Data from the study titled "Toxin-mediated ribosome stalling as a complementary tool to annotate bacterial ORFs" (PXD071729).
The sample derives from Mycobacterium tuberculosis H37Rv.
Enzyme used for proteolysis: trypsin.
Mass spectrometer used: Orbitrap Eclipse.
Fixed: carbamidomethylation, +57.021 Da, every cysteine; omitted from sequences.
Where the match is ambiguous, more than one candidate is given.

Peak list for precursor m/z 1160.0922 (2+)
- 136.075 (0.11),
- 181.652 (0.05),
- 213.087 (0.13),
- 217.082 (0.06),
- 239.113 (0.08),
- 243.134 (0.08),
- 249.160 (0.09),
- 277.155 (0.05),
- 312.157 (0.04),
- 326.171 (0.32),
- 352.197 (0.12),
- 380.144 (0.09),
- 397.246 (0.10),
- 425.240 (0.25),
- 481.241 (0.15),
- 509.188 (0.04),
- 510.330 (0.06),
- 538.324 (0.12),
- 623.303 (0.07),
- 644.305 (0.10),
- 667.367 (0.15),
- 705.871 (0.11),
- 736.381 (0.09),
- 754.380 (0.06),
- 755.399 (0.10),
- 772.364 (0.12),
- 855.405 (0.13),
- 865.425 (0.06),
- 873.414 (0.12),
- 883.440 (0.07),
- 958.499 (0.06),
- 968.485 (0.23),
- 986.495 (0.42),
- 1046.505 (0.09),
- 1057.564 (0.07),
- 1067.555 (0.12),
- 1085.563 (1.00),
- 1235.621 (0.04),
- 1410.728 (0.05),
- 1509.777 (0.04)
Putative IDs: {"THLEYQTLVPDLVLESEYLG": "very high, 99%"}
Elemental formula: C106H163N23O35
Mass error: +0.7 ppm
Explained intensity: 87%
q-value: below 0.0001
Protein's organism: Mycobacterium tuberculosis
Neutral mass: 2318.170 Da
Stretches of unproven order: T1-H2, P10-L12, L14-G20
Labelled peaks: b2 +TH = 239.11, b3 +L = 352.20, b4 +E = 481.24, b5 +Y = 644.31, b6 +Q = 772.36, b7 +T = 873.41, b8 +L = 986.50, b9 +V = 1085.56, b12 +PDL = 1410.73, b12^2+ = 705.87, b13 +V = 1509.78, b13^2+ = 755.40, b7-H2O = 855.41, b8-H2O = 968.49, b9-H2O = 1067.56, a8 = 958.50, a9 = 1057.56, int. PD = 213.09, int. ES = 217.08, int. LE = 243.13, int. YL-CO = 249.16, int. YL = 277.16, int. VPD = 312.16, int. PDL = 326.17, int. SEY = 380.14, int. LVPD = 425.24, int. ESEY = 509.19, int. PDLVL = 538.32, int. PDLVLE = 667.37, Y immonium = 136.08